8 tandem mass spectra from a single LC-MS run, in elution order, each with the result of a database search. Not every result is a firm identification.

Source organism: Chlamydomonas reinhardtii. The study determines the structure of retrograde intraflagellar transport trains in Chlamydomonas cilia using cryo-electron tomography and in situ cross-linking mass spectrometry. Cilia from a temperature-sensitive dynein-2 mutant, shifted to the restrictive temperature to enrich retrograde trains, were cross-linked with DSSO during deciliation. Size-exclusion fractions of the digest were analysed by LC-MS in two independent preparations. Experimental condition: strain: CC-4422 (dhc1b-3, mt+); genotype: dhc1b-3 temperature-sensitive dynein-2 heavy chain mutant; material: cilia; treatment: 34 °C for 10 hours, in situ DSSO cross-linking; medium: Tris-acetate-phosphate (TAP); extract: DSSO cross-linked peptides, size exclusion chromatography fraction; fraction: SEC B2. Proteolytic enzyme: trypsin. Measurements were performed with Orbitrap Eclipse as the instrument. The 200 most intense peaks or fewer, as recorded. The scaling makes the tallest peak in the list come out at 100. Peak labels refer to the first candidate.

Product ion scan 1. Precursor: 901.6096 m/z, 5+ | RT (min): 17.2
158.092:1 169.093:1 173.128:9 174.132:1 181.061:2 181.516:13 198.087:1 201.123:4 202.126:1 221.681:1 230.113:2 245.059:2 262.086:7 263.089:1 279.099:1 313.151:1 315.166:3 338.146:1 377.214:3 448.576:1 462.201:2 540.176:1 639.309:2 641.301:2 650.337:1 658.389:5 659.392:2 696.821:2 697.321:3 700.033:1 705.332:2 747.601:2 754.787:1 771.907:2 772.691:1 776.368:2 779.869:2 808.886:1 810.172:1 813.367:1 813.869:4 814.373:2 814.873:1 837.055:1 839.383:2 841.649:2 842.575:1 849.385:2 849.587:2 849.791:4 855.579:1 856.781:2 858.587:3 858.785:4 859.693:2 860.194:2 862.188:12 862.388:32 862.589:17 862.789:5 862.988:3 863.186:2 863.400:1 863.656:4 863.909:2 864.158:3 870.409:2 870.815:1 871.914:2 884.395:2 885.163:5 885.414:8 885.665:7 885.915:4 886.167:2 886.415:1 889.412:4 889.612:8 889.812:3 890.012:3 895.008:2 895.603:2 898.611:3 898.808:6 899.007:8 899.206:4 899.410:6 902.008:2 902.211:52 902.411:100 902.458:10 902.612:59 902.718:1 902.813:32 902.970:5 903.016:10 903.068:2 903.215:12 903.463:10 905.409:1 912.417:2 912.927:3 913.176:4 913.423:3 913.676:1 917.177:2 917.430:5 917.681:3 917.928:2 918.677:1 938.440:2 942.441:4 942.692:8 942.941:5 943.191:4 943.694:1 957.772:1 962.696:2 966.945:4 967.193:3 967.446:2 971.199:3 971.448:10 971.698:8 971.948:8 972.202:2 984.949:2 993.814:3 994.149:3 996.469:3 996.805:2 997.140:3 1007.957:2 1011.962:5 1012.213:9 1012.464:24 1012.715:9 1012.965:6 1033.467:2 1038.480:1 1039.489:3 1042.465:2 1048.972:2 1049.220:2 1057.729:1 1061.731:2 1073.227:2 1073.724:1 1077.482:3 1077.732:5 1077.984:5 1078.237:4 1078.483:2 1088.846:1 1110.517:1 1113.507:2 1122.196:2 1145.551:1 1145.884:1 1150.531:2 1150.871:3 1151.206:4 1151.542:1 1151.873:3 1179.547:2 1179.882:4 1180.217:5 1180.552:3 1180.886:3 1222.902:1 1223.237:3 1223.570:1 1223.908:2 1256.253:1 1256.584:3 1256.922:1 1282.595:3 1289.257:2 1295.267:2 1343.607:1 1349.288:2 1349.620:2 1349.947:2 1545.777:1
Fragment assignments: 377.214 y3 +TTR, 639.309 y5 +FD, 776.368 y6 +H, 905.409 y7 +E, 1042.465 y8 +H, 1113.507 y9 +A, 641.301 y11^2 +PA, 705.332 y12^2 +Q, 813.367 y14^2 +TD, 938.440 y16^2 +HI, 1038.480 y18^2 +AE, 201.123 b2 +TV, 315.166 b3 +N, 462.201 b4 +M(ox), 158.092 y1-NH3, 696.821 y12-NH3^2, 173.128 a2, 174.132 a2 iso1, 202.126 b2 iso1, 697.321 y12-NH3^2 iso1
Shortlist:
* TVNM(ox)YDTQSSTFQPRPEGPFEAEHITDQPAAHEHFDTTR 90%
Theoretical neutral mass: 4503.0098 Da | Mass error: +0.4 ppm | Bonds covered: 14 of 38 | Protein: Uncharacterized protein (CHLRE_12g545850v5, A8IY81) | Location: 20-58 | Stretches of unproven order: T1-V2, Y5-E21, A22-E23, H24-I25, T26-D27, P29-A30, F35-D36, T37-R39

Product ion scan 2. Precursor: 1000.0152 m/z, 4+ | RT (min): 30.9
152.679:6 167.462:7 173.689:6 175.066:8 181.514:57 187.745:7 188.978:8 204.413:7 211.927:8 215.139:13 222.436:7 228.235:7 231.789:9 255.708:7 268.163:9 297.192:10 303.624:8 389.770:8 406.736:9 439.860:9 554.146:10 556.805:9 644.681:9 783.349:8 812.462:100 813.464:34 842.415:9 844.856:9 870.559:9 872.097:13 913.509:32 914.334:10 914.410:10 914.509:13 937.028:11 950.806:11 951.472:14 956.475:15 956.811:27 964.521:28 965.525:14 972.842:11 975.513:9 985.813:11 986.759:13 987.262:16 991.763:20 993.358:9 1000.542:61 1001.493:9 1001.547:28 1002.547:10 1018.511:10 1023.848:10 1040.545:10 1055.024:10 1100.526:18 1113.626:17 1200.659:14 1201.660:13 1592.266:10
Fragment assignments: 812.462 y8, 406.736 y8^2, 913.509 y9 +T, 1113.626 y11 +IS, 1200.659 y12 +S, 215.139 b2 +TL, 1100.526 b21-H2O^2, 813.464 y8 iso1, 914.509 y9 iso1, 1201.660 y12 iso1
Shortlist:
* TLNNDAAAAM(ox)SQYNTRPLPATPGGIAALSISTPASPLTAR 60%

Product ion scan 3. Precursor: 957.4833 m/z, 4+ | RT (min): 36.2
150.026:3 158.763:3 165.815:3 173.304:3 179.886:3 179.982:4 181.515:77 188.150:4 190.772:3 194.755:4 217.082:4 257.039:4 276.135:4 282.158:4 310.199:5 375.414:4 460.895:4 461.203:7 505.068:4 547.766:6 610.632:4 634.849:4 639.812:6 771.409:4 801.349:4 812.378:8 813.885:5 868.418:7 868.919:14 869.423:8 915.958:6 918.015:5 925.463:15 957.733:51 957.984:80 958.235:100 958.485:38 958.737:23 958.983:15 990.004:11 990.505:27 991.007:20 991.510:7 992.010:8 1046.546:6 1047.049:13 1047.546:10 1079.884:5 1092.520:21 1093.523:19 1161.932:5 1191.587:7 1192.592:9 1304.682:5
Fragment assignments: 1092.520 y9, 1191.587 y10 +V, 1304.682 y11 +L, 990.004 y17^2, 1046.546 y18^2 +I, 639.812 b11^2, 868.418 b15^2, 915.958 b16-H2O^2, 461.203 internal PAEY, 868.919 b15^2 iso1, 869.423 b15^2 iso2, 1047.049 y18^2 iso1, 1047.546 y18^2 iso2, 1093.523 y9 iso1, 1192.592 y10 iso1
Shortlist:
* GKC(cam)FVTKDNIDTDQIIPAEYLTLVPSKPDEYEK 60%

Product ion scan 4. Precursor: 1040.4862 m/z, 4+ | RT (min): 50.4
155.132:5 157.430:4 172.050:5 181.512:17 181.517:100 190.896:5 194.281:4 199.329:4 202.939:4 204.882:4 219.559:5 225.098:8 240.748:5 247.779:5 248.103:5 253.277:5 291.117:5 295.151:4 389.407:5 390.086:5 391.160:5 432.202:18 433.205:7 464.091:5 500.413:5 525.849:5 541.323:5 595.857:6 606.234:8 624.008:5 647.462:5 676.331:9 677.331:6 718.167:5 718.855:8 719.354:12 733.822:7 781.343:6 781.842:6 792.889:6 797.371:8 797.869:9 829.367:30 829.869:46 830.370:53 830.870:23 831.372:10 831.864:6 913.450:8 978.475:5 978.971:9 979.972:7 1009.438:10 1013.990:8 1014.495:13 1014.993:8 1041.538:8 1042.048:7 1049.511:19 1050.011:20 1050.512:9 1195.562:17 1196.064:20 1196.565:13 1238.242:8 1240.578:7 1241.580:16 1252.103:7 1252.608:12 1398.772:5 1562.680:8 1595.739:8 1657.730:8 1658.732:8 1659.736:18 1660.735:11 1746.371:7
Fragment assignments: 432.202 y3 +PC(cam)R, 1657.730 y14, 829.367 y14^2, 225.098 b2 +SH, 1240.578 b11, 718.855 b13^2 +PV, 913.450 b16^2 +FLE, 797.371 y14-CH4SO^2, 433.205 y3 iso1, 719.354 b13^2 iso1, 797.869 y14-CH4SO^2 iso1, 829.869 y14^2 iso1, 830.370 y14^2 iso2, 830.870 y14^2 iso3, 1658.732 y14 iso1
Shortlist:
* SHLVFSHEVGM(ox)PVFLEEAAYELPPPSM(ox)C(cam)LGPSWPC(cam)R 60%

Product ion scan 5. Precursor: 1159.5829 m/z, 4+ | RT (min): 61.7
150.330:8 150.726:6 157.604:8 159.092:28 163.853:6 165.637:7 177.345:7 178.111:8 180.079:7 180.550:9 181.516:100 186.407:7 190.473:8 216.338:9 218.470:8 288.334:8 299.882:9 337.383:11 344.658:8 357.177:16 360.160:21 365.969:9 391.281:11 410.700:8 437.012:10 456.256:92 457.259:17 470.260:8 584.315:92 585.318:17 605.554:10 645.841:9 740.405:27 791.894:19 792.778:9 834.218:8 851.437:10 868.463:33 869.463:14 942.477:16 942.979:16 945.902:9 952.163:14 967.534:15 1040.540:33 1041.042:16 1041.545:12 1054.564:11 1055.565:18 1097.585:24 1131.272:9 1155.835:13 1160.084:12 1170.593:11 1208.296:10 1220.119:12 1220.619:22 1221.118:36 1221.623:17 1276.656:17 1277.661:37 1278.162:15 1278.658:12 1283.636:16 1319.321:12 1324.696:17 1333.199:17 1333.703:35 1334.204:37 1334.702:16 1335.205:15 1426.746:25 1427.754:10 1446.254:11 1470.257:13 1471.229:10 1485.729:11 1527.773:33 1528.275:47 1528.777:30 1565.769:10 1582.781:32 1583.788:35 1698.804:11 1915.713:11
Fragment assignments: 456.256 y4, 584.315 y5 +Q, 740.405 y7 +GV, 868.463 y8 +Q, 967.534 y9 +V, 1054.564 y10 +S, 1283.636 y12 +ND, 1485.729 y14 +TT, 1582.781 y15 +P, 791.894 y15^2, 357.177 b3 +IDQ, 470.260 b4 +I, 942.477 b17^2, 1040.540 b19^2 +PV, 1220.119 b22^2 +LMD, 1276.656 b23^2 +L, 851.437 b23^3, 1333.199 b24^2 +L, 1324.696 b24-NH3^2, 360.160 internal LMD, 159.092 Imm-W, 457.259 y4 iso1, 585.318 y5 iso1, 869.463 y8 iso1, 942.979 b17^2 iso1, 1041.042 b19^2 iso1, 1041.545 b19^2 iso2, 1220.619 b22^2 iso1, 1221.118 b22^2 iso2, 1221.623 b22^2 iso3, 1333.703 b24^2 iso1, 1334.204 b24^2 iso2, 1334.702 b24^2 iso3, 1583.788 y15 iso1
Shortlist:
* IDQISELKRPITMEDGGPVLMDLLWSDPTTNDSVQGVQPSPR 90%
Theoretical neutral mass: 4634.2996 Da | Mass error: +0.6 ppm | Bonds covered: 16 of 41 | Stretches of unproven order: I1-Q3, S5-G17, P18-V19, L20-D22, W25-D27, N31-D32, G36-V37, P39-R42

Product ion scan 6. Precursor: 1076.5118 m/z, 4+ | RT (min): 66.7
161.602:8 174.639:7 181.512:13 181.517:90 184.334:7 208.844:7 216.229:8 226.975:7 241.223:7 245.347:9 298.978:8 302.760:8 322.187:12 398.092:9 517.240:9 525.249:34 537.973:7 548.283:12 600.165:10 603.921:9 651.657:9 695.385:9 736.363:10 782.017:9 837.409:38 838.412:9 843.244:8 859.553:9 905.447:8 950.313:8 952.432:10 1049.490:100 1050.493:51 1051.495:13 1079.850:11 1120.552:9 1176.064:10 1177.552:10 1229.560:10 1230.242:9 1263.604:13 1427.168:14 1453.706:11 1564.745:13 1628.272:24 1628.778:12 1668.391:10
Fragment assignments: 322.187 y2 +FR, 548.283 y4 +PE, 736.363 y6 +TS, 837.409 y7 +T, 952.432 y8 +D, 1049.490 y9 +P, 525.249 y9^2, 1177.552 y10 +Q, 695.385 b7-H2O, 838.412 y7 iso1, 1050.493 y9 iso1, 1051.495 y9 iso2
Shortlist:
* AGSWVVLQNC(cam)HLAPSWM(ox)TALDKIC(cam)EELQPDTTSPEFR 60%

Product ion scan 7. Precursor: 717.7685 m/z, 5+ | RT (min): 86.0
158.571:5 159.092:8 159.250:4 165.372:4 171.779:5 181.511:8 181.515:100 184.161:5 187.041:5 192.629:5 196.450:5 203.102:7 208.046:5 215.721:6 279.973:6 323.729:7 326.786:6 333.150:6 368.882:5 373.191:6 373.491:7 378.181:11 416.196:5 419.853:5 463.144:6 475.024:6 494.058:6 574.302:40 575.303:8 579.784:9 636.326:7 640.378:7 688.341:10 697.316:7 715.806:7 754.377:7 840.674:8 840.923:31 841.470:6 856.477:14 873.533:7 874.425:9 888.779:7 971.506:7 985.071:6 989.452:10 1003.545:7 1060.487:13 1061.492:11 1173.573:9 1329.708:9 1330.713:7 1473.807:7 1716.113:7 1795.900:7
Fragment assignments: 378.181 y3 +C(cam)AK, 574.302 y5 +PV, 688.341 y6 +N, 874.425 y7 +W, 989.452 y8 +D, 1060.487 y9 +A, 1173.573 y10 +L, 856.477 b8, 1003.545 b9 +F, 1329.708 b13, 1795.900 b18-NH3, 373.191 internal VLC(cam), 159.092 Imm-W, 575.303 y5 iso1, 1061.492 y9 iso1, 1330.713 b13 iso1
Shortlist:
* LKDLDTAVFGPTAPGDTLQVLC(cam)VLADWNPVC(cam)AK 90%
Theoretical neutral mass: 3583.8055 Da | Mass error: +0.2 ppm | Bonds covered: 10 of 32 | Protein: FAM194 C-terminal domain-containing protein (CHLRE_07g322550v5, A0A2K3DJ50) | Location: 300-332 | Stretches of unproven order: L1-V8, G10-A13, P14-V23, P29-V30, C31-K33

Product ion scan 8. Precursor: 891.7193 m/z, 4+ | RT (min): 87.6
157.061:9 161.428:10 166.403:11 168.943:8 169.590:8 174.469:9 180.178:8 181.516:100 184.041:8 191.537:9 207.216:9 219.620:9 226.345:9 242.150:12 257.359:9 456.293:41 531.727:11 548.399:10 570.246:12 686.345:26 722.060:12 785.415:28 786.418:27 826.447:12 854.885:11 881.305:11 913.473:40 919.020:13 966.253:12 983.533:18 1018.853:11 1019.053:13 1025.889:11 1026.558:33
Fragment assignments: 456.293 y4, 686.345 y6 +DD, 785.415 y7 +V, 913.473 y8 +Q, 1026.558 y9 +I, 826.447 b16^2, 242.150 internal GLA, 786.418 y7 iso1
Shortlist:
* AAQAMQLGLALRQEVAALEAAGC(cam)TIIQVDDPALR 60%